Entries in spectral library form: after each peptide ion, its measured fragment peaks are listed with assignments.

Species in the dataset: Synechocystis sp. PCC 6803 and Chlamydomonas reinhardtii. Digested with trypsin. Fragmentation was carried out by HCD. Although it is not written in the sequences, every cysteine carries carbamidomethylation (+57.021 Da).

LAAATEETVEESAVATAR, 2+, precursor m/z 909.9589
185.128 ... 17 <b2+>; 205.866 ... 5; 226.254 ... 9; 226.271 ... 100
226.289 ... 18; 226.303 ... 6; 231.379 ... 5; 256.165 ... 13 <b3+>
418.242 ... 9 <y4+>; 675.376 ... 7 <y7+>; 702.865 ... 5; 739.011 ... 5
805.424 ... 5; 933.461 ... 22 <y9+>; 1032.528 ... 13 <y10+>; 1133.568 ... 24 <y11+>
1262.606 ... 15 <y12+>; 1299.534 ... 6; 1391.658 ... 18 <y13+>; 1492.707 ... 13 <y14+>
1494.707 ... 8; 1564.767 ... 6; 1622.666 ... 6; 1739.457 ... 6
Match probability: 99%

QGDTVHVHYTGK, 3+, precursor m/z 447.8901
129.102 ... 41 <y1-H2O+>; 130.086 ... 36 <y1-NH3+>; 136.075 ... 20 <immonium Y>; 138.749 ... 8
141.066 ... 8; 143.573 ... 9; 147.112 ... 16 <y1+>; 148.654 ... 8
155.081 ... 10; 166.061 ... 9; 169.061 ... 16 <b2-NH3+>; 186.123 ... 15 <y2-H2O+>
204.134 ... 37 <y2+>; 217.082 ... 8 <int DT>; 226.272 ... 100; 230.438 ... 8
237.134 ... 36 <int VH>; 284.865 ... 8; 301.130 ... 11 <int HY>; 303.156 ... 20 <y5++>
305.181 ... 28 <y3+>; 309.691 ... 10; 310.642 ... 24 <b6-H2O++>; 320.200 ... 9
385.135 ... 11 <b4-NH3+>; 402.177 ... 10 <int HYT>; 414.709 ... 15; 415.203 ... 8
421.219 ... 43 <y7++>; 428.706 ... 16 <b8-H2O++>; 441.886 ... 22 <parent-H2O+++>; 442.549 ... 19
465.208 ... 16; 468.245 ... 31 <y4+>; 470.751 ... 13 <y8++>; 521.279 ... 12 <y9++>
587.293 ... 9 <y5-H2O+>; 605.302 ... 48 <y5+>; 607.799 ... 16; 620.279 ... 13 <b6-H2O+>
621.265 ... 13 <b6-NH3+>; 704.369 ... 32 <y6+>; 720.332 ... 13 <b7-NH3+>; 841.432 ... 24 <y7+>
857.381 ... 10 <b8-NH3+>; 1199.182 ... 9; 1385.982 ... 10
Match probability: 99%

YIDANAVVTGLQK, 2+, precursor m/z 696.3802
120.080 ... 7; 122.469 ... 6; 126.857 ... 6; 131.040 ... 7
136.075 ... 82 <immonium Y>; 147.112 ... 7 <y1+>; 201.266 ... 6; 226.272 ... 100
226.287 ... 8; 249.159 ... 73 <a2+>; 277.154 ... 16 <b2+>; 301.114 ... 8 <int DAN>
309.246 ... 6; 315.710 ... 6; 324.115 ... 9; 328.014 ... 7
356.191 ... 6 <int ANAV>; 372.152 ... 13 <int DANA>; 392.179 ... 9 <b3+>; 412.223 ... 6
432.052 ... 6; 445.275 ... 12 <y4+>; 498.184 ... 7; 518.728 ... 7
544.581 ... 6; 546.323 ... 27 <y5+>; 588.767 ... 6; 645.391 ... 28 <y6+>
744.457 ... 15 <y7+>; 749.399 ... 11; 815.494 ... 17 <y8+>; 889.282 ... 7
929.537 ... 23 <y9+>; 934.818 ... 6; 1000.570 ... 12 <y10+>; 1015.224 ... 7
1115.601 ... 45 <y11+>; 1347.265 ... 6
Match probability: 99%